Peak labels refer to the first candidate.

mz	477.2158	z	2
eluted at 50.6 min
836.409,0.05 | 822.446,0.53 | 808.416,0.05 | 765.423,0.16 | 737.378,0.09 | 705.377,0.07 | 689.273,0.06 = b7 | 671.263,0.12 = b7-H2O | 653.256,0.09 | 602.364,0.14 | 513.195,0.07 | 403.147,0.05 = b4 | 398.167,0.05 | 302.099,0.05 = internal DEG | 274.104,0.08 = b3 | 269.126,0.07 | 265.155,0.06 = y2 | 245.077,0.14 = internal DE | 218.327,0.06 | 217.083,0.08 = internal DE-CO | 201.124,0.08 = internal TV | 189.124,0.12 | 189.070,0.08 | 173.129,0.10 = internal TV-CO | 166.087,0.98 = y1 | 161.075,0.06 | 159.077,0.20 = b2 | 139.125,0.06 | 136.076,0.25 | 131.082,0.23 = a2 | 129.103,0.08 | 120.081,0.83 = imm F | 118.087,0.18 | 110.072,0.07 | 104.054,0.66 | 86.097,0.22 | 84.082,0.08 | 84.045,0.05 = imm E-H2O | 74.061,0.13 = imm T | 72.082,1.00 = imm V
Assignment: SADEGQTVF 99%
Share of listed intensity explained: 56%
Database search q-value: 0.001
Protein's organism: Homo sapiens
Order not fixed by the main ion series: S1-A2, G5-T7

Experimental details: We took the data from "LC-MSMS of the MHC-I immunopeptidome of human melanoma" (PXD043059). Sample from Homo sapiens. Sample conditions: extract: MHC class I immunoprecipitated peptides. Protease: none. The instrument used was orbitrap.